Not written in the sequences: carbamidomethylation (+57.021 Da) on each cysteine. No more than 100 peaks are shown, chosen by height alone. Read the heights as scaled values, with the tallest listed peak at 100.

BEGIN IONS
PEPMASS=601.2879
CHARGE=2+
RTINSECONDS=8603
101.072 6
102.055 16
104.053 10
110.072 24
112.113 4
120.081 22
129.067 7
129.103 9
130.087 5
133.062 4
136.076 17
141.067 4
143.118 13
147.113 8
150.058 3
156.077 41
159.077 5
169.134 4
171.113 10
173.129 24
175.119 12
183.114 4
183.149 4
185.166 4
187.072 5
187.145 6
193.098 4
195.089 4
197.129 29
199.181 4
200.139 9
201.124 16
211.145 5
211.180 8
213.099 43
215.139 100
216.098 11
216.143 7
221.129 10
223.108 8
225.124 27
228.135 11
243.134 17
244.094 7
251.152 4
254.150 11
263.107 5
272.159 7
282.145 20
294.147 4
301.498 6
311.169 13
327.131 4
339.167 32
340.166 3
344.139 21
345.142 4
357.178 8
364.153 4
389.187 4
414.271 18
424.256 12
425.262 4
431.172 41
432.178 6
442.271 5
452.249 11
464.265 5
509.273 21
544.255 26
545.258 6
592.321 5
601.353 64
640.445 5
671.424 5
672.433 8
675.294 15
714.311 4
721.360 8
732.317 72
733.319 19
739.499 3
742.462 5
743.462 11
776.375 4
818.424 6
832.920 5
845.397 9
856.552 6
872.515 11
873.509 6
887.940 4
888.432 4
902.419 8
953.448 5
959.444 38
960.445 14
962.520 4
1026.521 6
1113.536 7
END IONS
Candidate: EIGGLGMLSMGH, 0.50 or ELGGLGMLSMGH, 0.50
These differ only by I and L, which have the same mass.
Peak annotations, assuming the first: a1 102.055 | imm(M) 104.053 | imm(H) 110.072 | int IG-CO 143.118 | y1 156.077 | int IG 171.113 | int LS-CO 173.129 | int LS-H2O 183.114 | y2-H2O 195.089 | int LS 201.124 | y2 213.099 | a2 215.139 | a2 iso1 216.143 | b2-H2O 225.124 | int IGG 228.135 | b2 243.134 | a3 272.159 | b3-H2O 282.145 | b4-H2O 339.167 | y3 344.139 | y3 iso1 345.142 | b4 357.178 | int GMLS 389.187 | y4 431.172 | y4 iso1 432.178 | b5-H2O 452.249 | b6-H2O 509.273 | y5 544.255 | y5 iso1 545.258 | y6 675.294 | y7-H2O 714.311 | y7 732.317 | y7 iso1 733.319 | y8 845.397 | y9 902.419 | y10 959.444 | y10 iso1 960.445

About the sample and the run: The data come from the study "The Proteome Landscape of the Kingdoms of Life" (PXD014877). Recorded for this sample: organism: Gallus gallus; fraction: high-pH fraction 7. Enzymatic digestion was performed using trypsin. Recorded with HCD fragmentation (instrument: Q Exactive).